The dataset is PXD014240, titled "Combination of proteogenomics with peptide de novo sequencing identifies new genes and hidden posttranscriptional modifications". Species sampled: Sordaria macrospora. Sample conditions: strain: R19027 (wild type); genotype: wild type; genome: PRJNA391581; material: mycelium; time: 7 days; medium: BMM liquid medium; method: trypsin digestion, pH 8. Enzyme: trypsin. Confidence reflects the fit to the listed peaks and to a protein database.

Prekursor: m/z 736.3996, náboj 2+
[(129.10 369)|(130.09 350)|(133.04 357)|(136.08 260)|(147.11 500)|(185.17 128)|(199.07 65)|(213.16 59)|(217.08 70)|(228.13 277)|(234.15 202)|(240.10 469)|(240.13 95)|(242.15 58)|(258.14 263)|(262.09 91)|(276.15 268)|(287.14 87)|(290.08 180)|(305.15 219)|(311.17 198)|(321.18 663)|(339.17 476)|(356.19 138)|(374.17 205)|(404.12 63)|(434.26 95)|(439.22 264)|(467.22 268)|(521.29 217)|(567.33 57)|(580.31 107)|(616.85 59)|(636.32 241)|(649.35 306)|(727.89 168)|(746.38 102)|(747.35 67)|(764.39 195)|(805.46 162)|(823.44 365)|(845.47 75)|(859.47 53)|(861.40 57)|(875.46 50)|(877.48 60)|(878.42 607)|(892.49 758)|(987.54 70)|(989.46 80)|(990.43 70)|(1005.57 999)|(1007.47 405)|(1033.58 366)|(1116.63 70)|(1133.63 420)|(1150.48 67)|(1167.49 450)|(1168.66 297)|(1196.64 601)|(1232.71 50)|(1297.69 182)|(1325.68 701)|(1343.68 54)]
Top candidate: (-17.03)-QQVQLSRPLYEK
Confidence in the match: very high
Mods: cyclisation to pyroglutamate on the N-terminus | Monoisotopic mass: 1470.7831 Da | Precursor error: +1.1 ppm | Share of listed intensity explained: 62% | Cleavages seen: 9 of 11 | Protein match: Nap family protein (SMACR_02618, A0A8S9A0E1) | Stretches of unproven order: Q1-Q2, P8-L9
Labelled peaks:
  147.11 y1
  276.15 y2
  439.22 y3
  649.35 y5
  805.46 y6
  892.49 y7
  1005.57 y8
  1133.63 y9
  567.33 y9 2+
  616.85 y10 2+
  240.10 b2
  339.17 b3
  467.22 b4
  580.31 b5
  823.44 b7
  1033.58 b9
  1196.64 b10
  1325.68 b11
  129.10 y1-H2O
  130.09 y1-NH3
  258.14 y2-H2O
  875.46 y7-NH3
  311.17 a3
  1297.69 a11
  727.89 precursor-NH3 2+
  228.13 QV internal
  242.15 QL internal
  356.19 QVQ internal
  136.08 imm Y